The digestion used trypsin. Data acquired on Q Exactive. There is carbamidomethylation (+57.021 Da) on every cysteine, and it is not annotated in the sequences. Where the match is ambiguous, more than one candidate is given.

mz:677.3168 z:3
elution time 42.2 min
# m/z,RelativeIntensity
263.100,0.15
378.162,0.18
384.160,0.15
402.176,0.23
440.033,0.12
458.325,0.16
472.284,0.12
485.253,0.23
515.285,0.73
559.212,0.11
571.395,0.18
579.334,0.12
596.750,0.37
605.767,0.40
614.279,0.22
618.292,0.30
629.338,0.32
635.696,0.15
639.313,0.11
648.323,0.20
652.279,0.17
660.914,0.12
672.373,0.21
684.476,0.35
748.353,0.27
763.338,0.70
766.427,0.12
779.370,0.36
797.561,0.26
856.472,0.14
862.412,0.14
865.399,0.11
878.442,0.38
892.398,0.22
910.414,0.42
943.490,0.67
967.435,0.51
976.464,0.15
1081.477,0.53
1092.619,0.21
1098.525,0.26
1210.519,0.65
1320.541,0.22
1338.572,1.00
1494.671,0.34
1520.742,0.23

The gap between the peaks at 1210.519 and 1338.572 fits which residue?
The difference is 128.053, which corresponds to glutamine (Q), residue mass 128.059.

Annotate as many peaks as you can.
mz,ion
402.18,b3+ +YHT
648.32,b5+ +VF
763.34,b6+ +D
910.41,b7+ +F
967.44,b8+ +G
1081.48,b9+ +N
1210.52,b10+ +E
605.77,b10++
1338.57,b11+ +Q
1494.67,b13+ +VG
384.16,b3-H2O+
892.40,b7-H2O+
596.75,b10-H2O++
485.25,int HTVF

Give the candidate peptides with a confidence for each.
- YHTVFDFGNEQVGFAEAV (high, 99%)

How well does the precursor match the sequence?
With a calculated m/z of 677.3145, the error comes to +3.4 ppm.

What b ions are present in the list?
b3, b5, b6, b7, b8, b9, b10, b11 and b13.

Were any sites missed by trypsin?
No, none.

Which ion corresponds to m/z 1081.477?
It is b9+ at m/z 1081.477: the first 9 residues (YHTVFDFGN), charge 1+.